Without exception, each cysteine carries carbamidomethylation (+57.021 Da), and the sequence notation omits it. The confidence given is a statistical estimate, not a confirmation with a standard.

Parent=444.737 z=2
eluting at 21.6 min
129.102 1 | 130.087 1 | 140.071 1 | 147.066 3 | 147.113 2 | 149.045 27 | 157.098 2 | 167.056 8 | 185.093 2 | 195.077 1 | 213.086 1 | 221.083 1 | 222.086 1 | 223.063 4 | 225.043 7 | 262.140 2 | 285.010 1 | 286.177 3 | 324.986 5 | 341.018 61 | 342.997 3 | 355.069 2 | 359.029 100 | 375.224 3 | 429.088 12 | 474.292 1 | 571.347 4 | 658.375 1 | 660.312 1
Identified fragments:
y5 571.347
y3 375.224
y5²⁺ 286.177
y2 262.140
y1 147.113
y1-NH3 130.087
y6 658.375
y4 474.292
b2-H2O 213.086
y1-H2O 129.102
ID: ETSPVIDK (prob. 90%)
Formula: C38H65N9O15
Theoretical neutral mass: 887.4600 Da
Intensity explained: 8%
Backbone bonds with an ion: 6 of 7
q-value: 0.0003
Protein: DNA, SC124 (AO090124000067, Q2U749)
Protein positions: 282-289
Taxon: Aspergillus oryzae
Precursor neutral mass: 887.459 Da

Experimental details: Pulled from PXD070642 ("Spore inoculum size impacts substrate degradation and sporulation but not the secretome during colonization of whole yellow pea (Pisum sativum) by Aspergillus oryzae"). Organisms in this study: Lathyrus oleraceus and Aspergillus oryzae RIB40. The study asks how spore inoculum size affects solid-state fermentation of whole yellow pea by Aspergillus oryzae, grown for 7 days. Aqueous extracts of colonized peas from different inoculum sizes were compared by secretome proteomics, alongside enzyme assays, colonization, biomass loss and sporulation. The sample: material: aqueous extract of colonized pea; time: 7 days; medium: whole yellow pea (solid-state fermentation). Proteolytic enzyme: trypsin. Measured on Orbitrap Exploris 480.